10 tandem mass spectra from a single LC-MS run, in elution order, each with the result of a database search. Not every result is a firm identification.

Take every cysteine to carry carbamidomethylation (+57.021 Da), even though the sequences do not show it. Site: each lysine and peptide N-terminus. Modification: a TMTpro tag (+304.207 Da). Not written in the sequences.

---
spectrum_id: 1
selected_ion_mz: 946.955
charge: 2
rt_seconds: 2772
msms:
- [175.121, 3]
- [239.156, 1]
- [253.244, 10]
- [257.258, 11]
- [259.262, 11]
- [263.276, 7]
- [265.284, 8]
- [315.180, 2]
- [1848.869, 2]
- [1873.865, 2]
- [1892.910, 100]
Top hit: QTFCSSQTTSNTAR (prob. 0.60)
Measured neutral mass: 1891.895 Da
Fragment assignments:
175.121: y1
1892.910: p

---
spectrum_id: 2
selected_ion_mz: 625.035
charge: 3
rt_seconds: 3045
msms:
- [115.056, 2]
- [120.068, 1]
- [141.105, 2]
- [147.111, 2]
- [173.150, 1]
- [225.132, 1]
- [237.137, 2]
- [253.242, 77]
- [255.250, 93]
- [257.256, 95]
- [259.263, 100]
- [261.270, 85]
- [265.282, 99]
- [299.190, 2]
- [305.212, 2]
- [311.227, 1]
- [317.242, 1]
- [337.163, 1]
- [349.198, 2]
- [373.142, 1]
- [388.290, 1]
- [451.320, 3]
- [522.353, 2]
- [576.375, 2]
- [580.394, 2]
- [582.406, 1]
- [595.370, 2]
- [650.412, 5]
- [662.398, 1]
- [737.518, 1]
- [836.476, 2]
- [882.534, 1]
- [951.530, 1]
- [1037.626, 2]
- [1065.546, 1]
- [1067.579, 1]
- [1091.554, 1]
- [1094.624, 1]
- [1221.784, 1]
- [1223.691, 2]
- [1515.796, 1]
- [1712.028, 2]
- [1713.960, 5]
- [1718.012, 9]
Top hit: KAGGDADGAAK (prob. 0.90)
Bond coverage: 6 of 10
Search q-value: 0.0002
Measured neutral mass: 1872.083 Da
Fragment assignments:
305.212: intact tag
451.320: y1
522.353: y2
576.375: y3-NH3
650.412: y4
737.518: b1
836.476: y6
1037.626: b5
1065.546: y9
1223.691: b7

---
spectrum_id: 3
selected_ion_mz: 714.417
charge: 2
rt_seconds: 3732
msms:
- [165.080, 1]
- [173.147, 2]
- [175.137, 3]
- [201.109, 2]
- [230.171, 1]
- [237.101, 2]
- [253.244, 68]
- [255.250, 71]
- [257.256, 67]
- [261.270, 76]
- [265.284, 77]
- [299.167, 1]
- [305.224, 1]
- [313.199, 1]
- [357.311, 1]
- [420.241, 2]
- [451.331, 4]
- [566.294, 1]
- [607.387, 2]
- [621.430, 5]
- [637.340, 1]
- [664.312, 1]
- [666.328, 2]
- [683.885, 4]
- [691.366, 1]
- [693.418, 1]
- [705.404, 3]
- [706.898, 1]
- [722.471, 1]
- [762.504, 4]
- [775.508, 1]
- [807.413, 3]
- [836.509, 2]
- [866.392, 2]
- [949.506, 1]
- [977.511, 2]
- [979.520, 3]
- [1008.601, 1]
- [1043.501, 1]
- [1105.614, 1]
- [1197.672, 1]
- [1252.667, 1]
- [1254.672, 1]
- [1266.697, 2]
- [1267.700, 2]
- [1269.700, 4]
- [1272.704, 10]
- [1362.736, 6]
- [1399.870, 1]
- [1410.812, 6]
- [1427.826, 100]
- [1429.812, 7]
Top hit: DATNTGIK (prob. 0.90)
Bond coverage: 5 of 7
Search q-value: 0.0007
Protein's organism: Cricetulus griseus
Measured neutral mass: 1426.819 Da
Fragment assignments:
420.241: b1
621.430: y3
705.404: p-H2O++
722.471: y4
807.413: b5
836.509: y5
977.511: b7
1008.601: y7
1427.826: p

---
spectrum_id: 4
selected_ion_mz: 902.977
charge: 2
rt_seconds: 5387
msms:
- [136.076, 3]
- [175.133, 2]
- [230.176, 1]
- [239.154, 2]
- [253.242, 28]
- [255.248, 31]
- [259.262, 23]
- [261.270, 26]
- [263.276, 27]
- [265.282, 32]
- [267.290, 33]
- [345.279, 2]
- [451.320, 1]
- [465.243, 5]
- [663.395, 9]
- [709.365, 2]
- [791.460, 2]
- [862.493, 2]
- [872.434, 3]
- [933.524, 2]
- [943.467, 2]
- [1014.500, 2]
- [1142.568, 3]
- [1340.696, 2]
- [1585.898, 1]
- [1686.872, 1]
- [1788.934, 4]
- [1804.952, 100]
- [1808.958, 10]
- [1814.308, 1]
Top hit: CPFYAAQPDK (prob. 0.90)
Bond coverage: 7 of 9
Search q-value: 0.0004
Measured neutral mass: 1803.939 Da
Fragment assignments:
136.076: Imm-Y
451.320: y1
465.243: b1
663.395: y3
709.365: b3
791.460: y4
862.493: y5
872.434: b4
933.524: y6
943.467: b5
1014.500: b6
1142.568: b7
1340.696: y9
1804.952: p

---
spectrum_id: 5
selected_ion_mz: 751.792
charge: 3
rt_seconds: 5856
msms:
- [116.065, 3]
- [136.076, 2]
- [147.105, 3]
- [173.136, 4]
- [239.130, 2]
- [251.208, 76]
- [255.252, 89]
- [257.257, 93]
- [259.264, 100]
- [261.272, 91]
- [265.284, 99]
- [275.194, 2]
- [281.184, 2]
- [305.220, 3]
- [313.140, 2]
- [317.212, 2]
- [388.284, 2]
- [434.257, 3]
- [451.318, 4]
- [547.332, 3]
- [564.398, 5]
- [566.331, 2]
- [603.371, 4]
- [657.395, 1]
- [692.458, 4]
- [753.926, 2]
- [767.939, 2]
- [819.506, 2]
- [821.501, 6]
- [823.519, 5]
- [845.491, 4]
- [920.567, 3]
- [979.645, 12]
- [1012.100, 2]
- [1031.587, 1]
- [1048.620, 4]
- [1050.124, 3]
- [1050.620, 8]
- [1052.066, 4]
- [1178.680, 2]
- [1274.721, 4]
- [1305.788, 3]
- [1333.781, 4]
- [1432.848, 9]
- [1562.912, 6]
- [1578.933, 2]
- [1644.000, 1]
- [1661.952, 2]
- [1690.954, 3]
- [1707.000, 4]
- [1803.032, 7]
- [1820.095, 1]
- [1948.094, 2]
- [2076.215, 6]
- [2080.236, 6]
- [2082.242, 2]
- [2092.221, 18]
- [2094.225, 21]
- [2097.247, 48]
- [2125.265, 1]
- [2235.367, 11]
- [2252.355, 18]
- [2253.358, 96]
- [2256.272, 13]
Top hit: ELKPEQVEQLK (prob. 0.90)
Bond coverage: 9 of 10
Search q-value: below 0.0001
Measured neutral mass: 2252.354 Da
Fragment assignments:
434.257: b1
451.318: y1
547.332: b2
564.398: y2
603.371: b5++
692.458: y3
821.501: y4
845.491: b9++
920.567: y5
979.645: b3
1031.587: y6-NH3
1048.620: y6
1274.721: y8
1305.788: a6
1333.781: b6
1432.848: b7
1707.000: y9
1803.032: b10
1820.095: y10
2253.358: p

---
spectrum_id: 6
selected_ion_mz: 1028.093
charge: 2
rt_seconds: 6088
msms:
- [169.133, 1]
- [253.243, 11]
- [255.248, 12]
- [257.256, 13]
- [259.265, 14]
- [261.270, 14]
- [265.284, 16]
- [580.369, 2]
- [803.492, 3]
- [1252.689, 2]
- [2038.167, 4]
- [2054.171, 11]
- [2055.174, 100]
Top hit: IGAVSAPVYNAQEK (prob. 0.60)
Measured neutral mass: 2054.171 Da
Fragment assignments:
580.369: y2
803.492: b6
1252.689: y8
2055.174: p

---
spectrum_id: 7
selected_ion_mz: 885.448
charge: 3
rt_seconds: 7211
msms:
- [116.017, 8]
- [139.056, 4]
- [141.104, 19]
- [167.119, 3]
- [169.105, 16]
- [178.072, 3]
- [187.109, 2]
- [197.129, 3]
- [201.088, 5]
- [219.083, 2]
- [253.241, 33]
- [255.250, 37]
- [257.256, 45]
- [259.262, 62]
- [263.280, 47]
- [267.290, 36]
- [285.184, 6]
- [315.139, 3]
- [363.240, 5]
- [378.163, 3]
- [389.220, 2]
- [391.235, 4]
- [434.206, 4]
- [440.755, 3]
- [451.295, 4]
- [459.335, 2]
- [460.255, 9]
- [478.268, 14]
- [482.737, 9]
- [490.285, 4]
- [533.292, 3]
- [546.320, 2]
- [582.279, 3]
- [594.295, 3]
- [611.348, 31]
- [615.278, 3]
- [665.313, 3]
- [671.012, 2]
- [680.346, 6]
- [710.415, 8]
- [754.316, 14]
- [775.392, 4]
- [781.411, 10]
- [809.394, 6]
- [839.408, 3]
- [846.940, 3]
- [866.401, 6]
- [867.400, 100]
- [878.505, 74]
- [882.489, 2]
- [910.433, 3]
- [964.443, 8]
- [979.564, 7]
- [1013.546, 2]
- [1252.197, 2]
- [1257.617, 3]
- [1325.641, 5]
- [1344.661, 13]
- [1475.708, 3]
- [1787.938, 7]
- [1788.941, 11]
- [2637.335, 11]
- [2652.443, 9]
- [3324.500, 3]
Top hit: ECCLPPPVSMAETPAVCK (prob. 0.99)
Bond coverage: 12 of 17
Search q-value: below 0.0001
Measured neutral mass: 2653.322 Da
Fragment assignments:
391.235: y4++
478.268: int. PPPVS
490.285: y6++
594.295: b2
611.348: y2
615.278: int. PVSMAE
710.415: y3
754.316: b3
839.408: a4
867.400: b4
878.505: y5
964.443: b5
979.564: y6
1257.617: b8
1344.661: b9
1475.708: b10
1787.938: y14
1788.941: y14 isotope

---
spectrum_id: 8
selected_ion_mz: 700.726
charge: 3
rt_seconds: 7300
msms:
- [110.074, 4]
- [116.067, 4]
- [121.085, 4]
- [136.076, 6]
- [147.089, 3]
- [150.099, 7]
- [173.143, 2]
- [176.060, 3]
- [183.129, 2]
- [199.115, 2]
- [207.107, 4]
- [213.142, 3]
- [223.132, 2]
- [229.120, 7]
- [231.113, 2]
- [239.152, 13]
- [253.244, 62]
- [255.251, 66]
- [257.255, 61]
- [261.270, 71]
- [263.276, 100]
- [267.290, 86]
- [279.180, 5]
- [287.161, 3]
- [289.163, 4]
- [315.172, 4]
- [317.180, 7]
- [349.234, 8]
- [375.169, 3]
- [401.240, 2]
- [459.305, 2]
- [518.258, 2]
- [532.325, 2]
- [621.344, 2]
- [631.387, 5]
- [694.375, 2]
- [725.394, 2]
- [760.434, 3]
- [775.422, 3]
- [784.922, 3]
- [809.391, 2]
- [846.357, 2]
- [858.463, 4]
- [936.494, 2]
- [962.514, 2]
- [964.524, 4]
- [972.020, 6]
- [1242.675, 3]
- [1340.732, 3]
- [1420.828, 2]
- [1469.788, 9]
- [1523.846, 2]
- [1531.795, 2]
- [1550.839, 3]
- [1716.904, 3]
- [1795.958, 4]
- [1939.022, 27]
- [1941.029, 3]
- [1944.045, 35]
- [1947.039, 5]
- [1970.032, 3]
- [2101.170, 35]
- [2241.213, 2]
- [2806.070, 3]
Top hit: MDEEKVEVFLPR (prob. 0.90)
Bond coverage: 6 of 11
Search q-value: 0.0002
Measured neutral mass: 2099.156 Da
Fragment assignments:
532.325: y4
621.344: b5++
631.387: y5
760.434: y6
784.922: b8++
858.463: b9++
1340.732: b6
1420.828: y9
1469.788: b7
1550.839: b8-H2O

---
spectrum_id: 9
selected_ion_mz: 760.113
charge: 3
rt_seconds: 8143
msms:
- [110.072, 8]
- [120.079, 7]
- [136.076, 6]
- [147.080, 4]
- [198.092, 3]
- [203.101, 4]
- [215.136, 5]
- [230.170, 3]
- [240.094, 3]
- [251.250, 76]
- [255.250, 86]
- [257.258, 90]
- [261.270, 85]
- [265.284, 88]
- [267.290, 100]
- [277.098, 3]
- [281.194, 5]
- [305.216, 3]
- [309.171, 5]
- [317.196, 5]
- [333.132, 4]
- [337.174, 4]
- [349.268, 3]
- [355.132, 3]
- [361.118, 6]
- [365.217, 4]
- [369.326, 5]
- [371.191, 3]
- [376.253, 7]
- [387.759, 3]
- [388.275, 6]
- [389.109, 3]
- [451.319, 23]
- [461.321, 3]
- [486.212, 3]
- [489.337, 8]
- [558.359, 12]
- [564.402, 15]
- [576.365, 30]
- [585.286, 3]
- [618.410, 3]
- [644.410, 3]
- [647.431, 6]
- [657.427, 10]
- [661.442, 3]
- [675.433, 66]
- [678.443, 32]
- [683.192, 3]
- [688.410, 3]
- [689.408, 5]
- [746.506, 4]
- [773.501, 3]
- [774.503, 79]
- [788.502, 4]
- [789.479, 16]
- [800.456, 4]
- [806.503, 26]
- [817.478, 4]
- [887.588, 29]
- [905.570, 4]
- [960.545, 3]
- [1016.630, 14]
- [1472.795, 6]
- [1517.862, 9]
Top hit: ALSVVLEQDNVQNLK (prob. 0.99)
Bond coverage: 12 of 14
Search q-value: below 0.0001
Protein's organism: Cricetulus griseus
Measured neutral mass: 2277.317 Da
Fragment assignments:
305.216: intact tag
371.191: int. LEQ
376.253: b1
451.319: y1
489.337: b2
558.359: b3-H2O
564.402: y2
576.365: b3
657.427: b4-H2O
675.433: b4
678.443: y3
746.506: a5
774.503: b5
789.479: y4-NH3
806.503: y4
887.588: b6
905.570: y5
1016.630: b7

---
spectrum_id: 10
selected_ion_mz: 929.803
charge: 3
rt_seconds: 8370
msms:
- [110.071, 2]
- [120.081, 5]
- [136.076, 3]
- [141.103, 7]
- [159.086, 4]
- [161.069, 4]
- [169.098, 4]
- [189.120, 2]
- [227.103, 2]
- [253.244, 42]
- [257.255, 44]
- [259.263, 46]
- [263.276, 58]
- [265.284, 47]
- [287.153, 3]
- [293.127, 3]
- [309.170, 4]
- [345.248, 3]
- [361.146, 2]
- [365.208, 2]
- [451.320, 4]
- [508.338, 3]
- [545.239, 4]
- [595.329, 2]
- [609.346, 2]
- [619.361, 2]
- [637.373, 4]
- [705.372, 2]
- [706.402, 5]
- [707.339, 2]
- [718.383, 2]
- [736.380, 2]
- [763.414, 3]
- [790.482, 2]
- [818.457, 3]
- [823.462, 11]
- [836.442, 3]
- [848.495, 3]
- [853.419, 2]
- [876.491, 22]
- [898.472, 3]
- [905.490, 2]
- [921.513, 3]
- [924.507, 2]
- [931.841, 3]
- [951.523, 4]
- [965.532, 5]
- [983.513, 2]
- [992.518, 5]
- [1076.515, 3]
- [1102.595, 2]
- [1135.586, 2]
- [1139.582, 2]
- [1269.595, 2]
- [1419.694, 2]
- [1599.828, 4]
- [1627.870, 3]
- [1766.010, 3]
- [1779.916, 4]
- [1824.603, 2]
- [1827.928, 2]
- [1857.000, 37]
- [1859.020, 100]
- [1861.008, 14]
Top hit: SPESLSSPAMEDLGMQWEGK (prob. 0.90)
Bond coverage: 9 of 19
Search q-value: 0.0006
Measured neutral mass: 2786.387 Da
Fragment assignments:
451.320: y1
508.338: y2
705.372: b4
818.457: b5
823.462: y4
905.490: b6
951.523: y5
992.518: b7
1076.515: y17-H2O++
1139.582: y7

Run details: Species of origin: Cricetulus griseus. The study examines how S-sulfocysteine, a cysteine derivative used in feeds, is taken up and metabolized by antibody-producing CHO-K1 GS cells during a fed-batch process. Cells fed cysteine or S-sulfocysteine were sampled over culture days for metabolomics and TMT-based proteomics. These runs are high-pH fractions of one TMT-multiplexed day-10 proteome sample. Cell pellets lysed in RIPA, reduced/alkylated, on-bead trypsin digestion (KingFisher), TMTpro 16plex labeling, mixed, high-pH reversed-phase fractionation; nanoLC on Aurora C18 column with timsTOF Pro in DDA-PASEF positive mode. Experimental condition: run type: fraction series; strain: CHO-K1 GS; material: cells; extract: tryptic peptides, high pH reversed-phase fraction; fraction: fraction 3. The digest was prepared with trypsin. Spectra were acquired on timsTOF Pro.